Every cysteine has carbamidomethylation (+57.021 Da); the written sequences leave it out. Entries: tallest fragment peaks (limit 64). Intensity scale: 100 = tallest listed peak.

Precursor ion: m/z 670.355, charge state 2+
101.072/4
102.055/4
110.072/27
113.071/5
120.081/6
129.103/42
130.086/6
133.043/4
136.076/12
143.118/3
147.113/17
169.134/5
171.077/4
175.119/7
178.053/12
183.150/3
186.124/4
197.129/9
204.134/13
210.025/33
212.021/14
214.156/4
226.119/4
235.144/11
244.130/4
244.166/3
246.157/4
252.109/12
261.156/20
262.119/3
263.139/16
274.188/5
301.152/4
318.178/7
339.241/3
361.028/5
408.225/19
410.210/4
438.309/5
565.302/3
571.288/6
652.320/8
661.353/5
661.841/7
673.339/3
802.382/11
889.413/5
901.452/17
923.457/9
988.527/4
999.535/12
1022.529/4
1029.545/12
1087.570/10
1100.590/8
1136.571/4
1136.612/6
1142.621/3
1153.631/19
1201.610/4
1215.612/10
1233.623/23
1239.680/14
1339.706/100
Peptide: ADGPRPTVEVNGK - 0.75; or none of these - 0.25
Labelled peaks: 1339.706 -> precursor, 129.103 -> y1-H2O, 1153.631 -> y11, 147.113 -> y1, 204.134 -> y2, 923.457 -> b9, 318.178 -> y3, 661.841 -> precursor-NH3 2+, 1136.612 -> y11-NH3, 130.086 -> y1-NH3, 661.353 -> precursor-H2O 2+, 1022.529 -> b10, 102.055 -> immonium E, 186.124 -> y2-H2O, 301.152 -> y3-NH3, 1136.571 -> b11

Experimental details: Source species: Mus musculus. Recorded for this sample: strain: NOD; material: pancreatic islets. The proteins had been digested by trypsin. Which instrument? timsTOF. Fragments with a clear isotope pattern were recalculated as singly charged ions.